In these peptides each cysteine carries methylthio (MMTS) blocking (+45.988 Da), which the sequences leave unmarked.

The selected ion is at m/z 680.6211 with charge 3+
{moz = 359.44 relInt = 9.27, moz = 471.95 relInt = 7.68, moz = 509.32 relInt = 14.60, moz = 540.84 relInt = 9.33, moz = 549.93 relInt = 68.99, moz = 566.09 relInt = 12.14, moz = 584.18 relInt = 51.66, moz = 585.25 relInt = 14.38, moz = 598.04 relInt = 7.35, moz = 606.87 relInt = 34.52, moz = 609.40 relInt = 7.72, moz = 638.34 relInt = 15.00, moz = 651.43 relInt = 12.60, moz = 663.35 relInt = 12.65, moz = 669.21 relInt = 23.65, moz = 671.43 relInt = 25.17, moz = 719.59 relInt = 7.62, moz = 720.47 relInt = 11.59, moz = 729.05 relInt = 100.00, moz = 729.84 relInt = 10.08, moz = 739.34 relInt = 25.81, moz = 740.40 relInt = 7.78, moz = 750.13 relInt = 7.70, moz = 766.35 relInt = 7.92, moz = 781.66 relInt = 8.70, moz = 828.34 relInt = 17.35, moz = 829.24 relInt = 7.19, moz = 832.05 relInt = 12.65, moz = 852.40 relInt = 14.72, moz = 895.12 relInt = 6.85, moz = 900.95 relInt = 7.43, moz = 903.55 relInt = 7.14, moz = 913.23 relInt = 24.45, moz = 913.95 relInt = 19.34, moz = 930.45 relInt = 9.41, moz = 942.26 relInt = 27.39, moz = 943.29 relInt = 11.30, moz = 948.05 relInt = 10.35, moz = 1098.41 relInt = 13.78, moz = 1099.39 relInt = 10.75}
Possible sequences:
1. SM[+15.9949]EGYPFNPCLTEAQYK, 99%
Modifications: oxidation on M2 | Precursor mass error: -2.9 ppm | Matched intensity: 72% | Bond coverage: 8 of 16 | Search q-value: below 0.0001 | Measured neutral mass: 2038.841 Da | Order taken from the database: S1-M2, E3-Y5, P6-F7, P9-C10, A14-K17
What each peak is: y4 509.32; y5 638.34; y6 739.34; y7 852.40; y9 1098.41; y9 2+ 549.93; y10 2+ 606.87; y12 2+ 729.05; y15 2+ 903.55; b5 584.18; b7 828.34; b8 942.26; b8 2+ 471.95; b11 2+ 651.43; b13 2+ 766.35; y9-H2O 2+ 540.84; y11-H2O 2+ 671.43; b5-H2O 566.09; b5 iso1 585.25; y6 iso1 740.40; b7 iso1 829.24; b8 iso1 943.29; y9 iso1 1099.39

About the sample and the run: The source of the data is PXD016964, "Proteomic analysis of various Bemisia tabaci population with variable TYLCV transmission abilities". The analysed material came from Bemisia tabaci. Proteolytic enzyme: trypsin. The mass spectrometer was LTQ Orbitrap Velos. Fragment masses are of low resolution, good to about 0.5 m/z.